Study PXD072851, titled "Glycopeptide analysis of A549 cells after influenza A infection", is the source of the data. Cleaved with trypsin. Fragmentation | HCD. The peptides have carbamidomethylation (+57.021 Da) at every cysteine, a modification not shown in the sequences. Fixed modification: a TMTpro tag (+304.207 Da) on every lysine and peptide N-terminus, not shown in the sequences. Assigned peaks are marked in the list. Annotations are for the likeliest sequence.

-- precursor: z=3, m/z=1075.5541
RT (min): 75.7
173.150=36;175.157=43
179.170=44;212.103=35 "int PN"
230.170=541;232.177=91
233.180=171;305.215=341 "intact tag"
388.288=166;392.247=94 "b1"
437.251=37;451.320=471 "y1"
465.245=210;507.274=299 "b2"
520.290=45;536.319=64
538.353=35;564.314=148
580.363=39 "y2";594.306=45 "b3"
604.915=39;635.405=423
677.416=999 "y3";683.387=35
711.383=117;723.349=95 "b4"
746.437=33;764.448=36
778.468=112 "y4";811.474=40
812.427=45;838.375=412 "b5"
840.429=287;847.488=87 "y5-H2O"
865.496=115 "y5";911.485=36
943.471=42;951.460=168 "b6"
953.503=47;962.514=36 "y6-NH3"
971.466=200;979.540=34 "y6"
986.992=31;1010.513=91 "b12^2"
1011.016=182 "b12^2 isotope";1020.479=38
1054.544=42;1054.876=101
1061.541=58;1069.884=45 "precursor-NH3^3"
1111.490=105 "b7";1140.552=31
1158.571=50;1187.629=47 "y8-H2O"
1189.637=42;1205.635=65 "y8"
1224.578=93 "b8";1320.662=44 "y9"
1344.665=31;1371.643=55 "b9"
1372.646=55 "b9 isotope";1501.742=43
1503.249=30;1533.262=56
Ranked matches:
1. SDSEDICLFTKDEPNSTPEK (prob. 99%)
Modifications: only the fixed ones
Molecular formula: C120[13C]21H225N27[15N]6O49S
Intensity explained: 54%
Bond coverage: 17 of 19
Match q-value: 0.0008
Protein match: Ribosomal L1 domain-containing protein 1 (RSL1D1, O76021)
Residues: 90-109
Organism: Homo sapiens
Measured neutral mass: 3223.640 Da
Order not shown by the fragments: T10-K11, E13-P14